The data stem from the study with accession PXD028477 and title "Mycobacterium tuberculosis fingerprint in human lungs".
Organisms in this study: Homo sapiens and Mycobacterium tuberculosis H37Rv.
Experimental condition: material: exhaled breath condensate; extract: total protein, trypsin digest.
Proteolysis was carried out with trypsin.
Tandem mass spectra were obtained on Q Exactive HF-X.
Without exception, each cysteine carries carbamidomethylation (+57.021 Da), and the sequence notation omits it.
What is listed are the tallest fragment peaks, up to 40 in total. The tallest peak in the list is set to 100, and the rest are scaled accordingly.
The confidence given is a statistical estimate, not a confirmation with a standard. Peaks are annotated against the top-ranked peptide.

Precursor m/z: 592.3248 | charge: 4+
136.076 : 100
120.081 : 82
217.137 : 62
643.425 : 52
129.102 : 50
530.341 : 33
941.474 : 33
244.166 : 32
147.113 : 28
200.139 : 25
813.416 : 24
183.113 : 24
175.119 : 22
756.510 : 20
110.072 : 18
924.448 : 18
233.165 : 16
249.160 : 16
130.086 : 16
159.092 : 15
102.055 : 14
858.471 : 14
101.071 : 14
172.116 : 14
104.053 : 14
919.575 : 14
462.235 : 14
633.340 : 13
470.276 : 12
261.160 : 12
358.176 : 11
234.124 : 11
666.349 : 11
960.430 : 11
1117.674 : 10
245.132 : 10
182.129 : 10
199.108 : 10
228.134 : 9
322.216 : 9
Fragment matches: 136.076 -> imm(Y) | 120.081 -> imm(F) | 643.425 -> y5 | 530.341 -> y4 | 200.139 -> a2 | 175.119 -> y1 | 756.510 -> y6 | 233.165 -> internal FL-CO | 102.055 -> imm(E) | 858.471 -> y14²⁺ | 101.071 -> a1 | 919.575 -> y7 | 633.340 -> b5-H2O | 470.276 -> b4-H2O | 261.160 -> internal FL | 358.176 -> b3-NH3 | 1117.674 -> y9 | 199.108 -> internal PT | 228.134 -> b2 | 322.216 -> y5²⁺
Proposed peptides:
1. QVFLYPEKDEPTYILNIKR (0.90)
PTMs: none | Elemental formula: C111H172N26O31 | Precursor mass error: +0.8 ppm | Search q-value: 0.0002 | Precursor neutral mass: 2365.270 Da | Stretches of unproven order: Q1-V2, F3-Y5, P6-E10, P11-T12, N16-K18